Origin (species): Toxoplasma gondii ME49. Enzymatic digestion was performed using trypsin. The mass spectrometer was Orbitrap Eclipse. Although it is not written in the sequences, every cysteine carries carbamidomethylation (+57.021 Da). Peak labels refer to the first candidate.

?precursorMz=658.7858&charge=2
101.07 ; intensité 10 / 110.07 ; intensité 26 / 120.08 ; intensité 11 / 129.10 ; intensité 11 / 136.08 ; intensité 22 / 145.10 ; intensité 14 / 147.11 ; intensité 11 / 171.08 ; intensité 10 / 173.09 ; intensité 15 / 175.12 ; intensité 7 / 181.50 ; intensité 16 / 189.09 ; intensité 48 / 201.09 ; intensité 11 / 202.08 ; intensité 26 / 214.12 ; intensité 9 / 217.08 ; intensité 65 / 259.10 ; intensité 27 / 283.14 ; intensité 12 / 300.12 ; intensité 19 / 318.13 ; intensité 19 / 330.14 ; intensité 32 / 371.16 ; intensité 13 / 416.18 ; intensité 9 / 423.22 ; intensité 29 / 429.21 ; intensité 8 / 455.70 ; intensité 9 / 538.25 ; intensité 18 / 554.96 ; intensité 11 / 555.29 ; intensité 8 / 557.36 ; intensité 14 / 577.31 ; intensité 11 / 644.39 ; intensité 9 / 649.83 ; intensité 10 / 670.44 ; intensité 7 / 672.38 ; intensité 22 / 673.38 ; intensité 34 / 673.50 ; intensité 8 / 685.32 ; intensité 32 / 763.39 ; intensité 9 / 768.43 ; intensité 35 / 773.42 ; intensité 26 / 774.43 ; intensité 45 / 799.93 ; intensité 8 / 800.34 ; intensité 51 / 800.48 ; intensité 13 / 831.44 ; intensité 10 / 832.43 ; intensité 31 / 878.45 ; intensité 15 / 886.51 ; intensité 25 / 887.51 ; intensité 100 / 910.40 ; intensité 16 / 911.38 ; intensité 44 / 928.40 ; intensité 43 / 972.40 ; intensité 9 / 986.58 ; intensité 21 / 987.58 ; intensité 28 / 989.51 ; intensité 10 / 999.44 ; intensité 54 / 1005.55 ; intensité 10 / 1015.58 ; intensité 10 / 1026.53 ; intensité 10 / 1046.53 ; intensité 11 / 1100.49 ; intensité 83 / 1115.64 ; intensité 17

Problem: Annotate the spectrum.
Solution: 147.11 -> y1 +K | 423.22 -> y3 +FE | 538.25 -> y4 +D | 685.32 -> y5 +F | 800.34 -> y6 +D | 928.40 -> y7 +Q | 999.44 -> y8 +A | 1100.49 -> y9 +T | 217.08 -> b2 +SE | 318.13 -> b3 +T | 129.10 -> y1-18 | 910.40 -> y7-18 | 911.38 -> y7-17 | 455.70 -> y7-18^2 | 300.12 -> b3-18 | 371.16 -> b4-18 | 189.09 -> a2 | 145.10 -> int(TA-28) | 173.09 -> int(TA) | 416.18 -> int(TAQD) | 101.07 -> imm(Q) | 120.08 -> imm(F)

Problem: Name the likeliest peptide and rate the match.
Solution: SETAQDFDFEK (0.99)
Looks chimeric with: NSGAVLTGAALGGAR/2 at m/z 657.86, with 175.12 -> y1 | 202.08 -> b2 | 259.10 -> b3 | 330.14 -> b4 | 672.38 -> y8 | 773.42 -> y9 | 886.51 -> y10